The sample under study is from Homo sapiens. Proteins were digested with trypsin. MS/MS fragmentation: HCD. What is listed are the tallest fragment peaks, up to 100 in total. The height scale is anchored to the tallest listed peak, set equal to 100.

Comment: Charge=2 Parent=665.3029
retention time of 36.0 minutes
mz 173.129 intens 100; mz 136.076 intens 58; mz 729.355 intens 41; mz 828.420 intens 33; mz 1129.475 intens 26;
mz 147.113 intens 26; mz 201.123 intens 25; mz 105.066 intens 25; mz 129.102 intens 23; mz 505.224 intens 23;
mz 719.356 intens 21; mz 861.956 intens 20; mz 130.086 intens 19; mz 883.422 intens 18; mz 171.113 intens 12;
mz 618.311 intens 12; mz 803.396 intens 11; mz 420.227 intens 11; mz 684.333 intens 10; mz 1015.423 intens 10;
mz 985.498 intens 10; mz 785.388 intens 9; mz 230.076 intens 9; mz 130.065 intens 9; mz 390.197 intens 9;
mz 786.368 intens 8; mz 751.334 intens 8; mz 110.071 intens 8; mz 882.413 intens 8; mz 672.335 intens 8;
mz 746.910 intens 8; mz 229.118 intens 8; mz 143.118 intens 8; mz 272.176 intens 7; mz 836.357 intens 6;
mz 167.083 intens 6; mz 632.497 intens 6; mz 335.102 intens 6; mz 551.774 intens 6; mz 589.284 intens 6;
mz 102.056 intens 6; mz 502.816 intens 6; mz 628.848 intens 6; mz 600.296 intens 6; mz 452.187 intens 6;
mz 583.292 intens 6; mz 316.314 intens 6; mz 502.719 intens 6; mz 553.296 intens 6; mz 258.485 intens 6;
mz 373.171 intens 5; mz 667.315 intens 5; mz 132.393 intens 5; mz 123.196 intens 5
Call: SINN[Deamidated]DTTYC[Carbamidomethyl]IK
Reliability: moderate, 75%
Lower-ranked matches: SIN[Deamidated]NDTTYC[Carbamidomethyl]IK [very weak, 25%]
The peaks do not settle the modification site.
Fragment matches, assuming the first: 147.11 y1+, 420.23 y3+, 583.29 y4+, 684.33 y5+, 785.39 y6+, 1015.42 y8+, 1129.48 y9+, 201.12 b2+, 129.10 y1-H2O+, 130.09 y1-NH3+, 667.32 y5-NH3+, 882.41 y7-H2O+, 173.13 a2+, 230.08 internal-NN[Deamidated], 136.08 imm Y